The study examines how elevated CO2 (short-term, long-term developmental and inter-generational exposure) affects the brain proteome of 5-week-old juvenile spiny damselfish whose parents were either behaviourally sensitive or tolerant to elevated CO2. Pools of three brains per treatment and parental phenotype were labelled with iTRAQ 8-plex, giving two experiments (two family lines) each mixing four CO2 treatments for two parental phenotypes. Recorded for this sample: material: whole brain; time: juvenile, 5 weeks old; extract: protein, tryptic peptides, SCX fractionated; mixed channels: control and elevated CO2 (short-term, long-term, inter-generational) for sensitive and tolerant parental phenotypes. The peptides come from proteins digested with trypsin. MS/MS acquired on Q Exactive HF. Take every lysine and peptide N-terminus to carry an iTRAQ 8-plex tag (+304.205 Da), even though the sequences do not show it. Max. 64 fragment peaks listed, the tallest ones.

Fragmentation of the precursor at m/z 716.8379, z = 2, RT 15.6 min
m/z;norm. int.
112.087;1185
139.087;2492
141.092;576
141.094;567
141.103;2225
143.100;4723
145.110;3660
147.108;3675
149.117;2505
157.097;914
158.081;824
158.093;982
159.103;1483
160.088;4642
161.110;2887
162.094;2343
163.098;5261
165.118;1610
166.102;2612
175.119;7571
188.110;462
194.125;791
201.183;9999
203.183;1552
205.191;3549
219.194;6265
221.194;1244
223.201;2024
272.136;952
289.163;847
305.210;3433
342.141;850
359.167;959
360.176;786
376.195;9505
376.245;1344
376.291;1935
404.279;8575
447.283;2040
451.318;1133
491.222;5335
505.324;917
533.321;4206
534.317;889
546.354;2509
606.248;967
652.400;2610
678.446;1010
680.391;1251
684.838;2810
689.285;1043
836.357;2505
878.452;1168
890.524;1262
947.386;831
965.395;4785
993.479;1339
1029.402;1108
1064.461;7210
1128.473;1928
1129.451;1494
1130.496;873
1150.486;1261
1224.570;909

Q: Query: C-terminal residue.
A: The residue is arginine (R).

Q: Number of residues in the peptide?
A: A total of 9 residues.

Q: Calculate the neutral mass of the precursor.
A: The value is 1431.661 Da, the product of (m/z − 1.00728) and 2.

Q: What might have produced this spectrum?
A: VEFM(ox)DDSNR
Probability: 99%

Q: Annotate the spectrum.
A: immonium R-17 112.087 | y1-17 158.093 | y1 175.119 | y2-17 272.136 | y2 289.163 | cleaved tag 305.210 | y3-17 359.167 | y3 376.195 | a1 376.291 | b1 404.279 | y4 491.222 | a2 505.324 | b2 533.321 | y5 606.248 | a3 652.400 | b3 680.391 | parent-64^2 684.838 | y6-64 689.285 | y7-64 836.357 | b5-64 878.452 | y8-64 965.395 | b6-64 993.479 | y8 1029.402

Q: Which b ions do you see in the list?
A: b1, b2 and b3.

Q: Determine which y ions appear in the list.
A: y1, y2, y3, y4, y5 and y8.

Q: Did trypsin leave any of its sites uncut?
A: There are none.

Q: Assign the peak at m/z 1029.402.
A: The annotation at m/z 1029.402 is y8, which stands for the last 8 residues (EFMDDSNR), charge 1+.